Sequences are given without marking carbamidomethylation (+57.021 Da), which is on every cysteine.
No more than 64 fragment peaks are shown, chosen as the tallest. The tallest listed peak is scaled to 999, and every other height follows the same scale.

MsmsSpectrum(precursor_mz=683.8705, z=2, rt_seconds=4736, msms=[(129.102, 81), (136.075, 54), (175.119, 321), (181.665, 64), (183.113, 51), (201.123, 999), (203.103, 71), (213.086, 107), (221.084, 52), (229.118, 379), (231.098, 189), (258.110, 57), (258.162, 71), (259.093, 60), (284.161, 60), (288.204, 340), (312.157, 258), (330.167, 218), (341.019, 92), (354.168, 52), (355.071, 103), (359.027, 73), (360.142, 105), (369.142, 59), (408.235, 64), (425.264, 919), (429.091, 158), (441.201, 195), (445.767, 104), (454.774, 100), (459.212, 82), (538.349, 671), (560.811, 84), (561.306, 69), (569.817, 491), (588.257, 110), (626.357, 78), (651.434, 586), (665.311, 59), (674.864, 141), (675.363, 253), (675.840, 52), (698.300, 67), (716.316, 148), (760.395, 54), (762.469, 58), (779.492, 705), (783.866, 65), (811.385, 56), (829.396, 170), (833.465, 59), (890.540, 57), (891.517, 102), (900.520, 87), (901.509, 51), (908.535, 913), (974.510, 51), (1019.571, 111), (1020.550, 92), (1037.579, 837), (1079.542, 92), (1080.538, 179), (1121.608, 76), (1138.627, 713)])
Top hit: DLTEEQLIHLR
Reliability: 99%
PTMs: none; Molecular formula: C59H99N17O20; Error: +0.9 ppm; Explained intensity: 87%; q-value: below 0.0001; Protein match: Small ribosomal subunit protein uS13 (rpsM, P9WH61); Protein positions: 47-57; Taxon: Mycobacterium tuberculosis; Order not fixed by the main ion series: none
Fragment matches:
175.119  y1+
201.123  a2+
203.103  int. TE-CO
213.086  int. TE-H2O
229.118  b2+
231.098  int. TE
258.110  int. EQ
259.093  int. EE
288.204  y2+
312.157  b3-H2O+
330.167  b3+
360.142  int. TEE
408.235  y3-NH3+
425.264  y3+
441.201  b4-H2O+
445.767  y7-H2O++
454.774  y7++
459.212  b4+
538.349  y4+
560.811  y9-H2O++
561.306  y9-NH3++
569.817  y9++
588.257  b5+
626.357  y10++
651.434  y5+
674.864  parent-H2O++
675.363  parent-NH3++
698.300  b6-H2O+
716.316  b6+
762.469  y6-NH3+
779.492  y6+
811.385  b7-H2O+
829.396  b7+
891.517  y7-NH3+
908.535  y7+
1019.571  y8-H2O+
1020.550  y8-NH3+
1037.579  y8+
1079.542  b9+
1121.608  y9-NH3+
1138.627  y9+

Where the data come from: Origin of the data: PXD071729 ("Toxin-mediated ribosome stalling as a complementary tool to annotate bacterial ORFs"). Taxonomy: Mycobacterium tuberculosis H37Rv. Protease for the digest: trypsin. Run on Orbitrap Eclipse.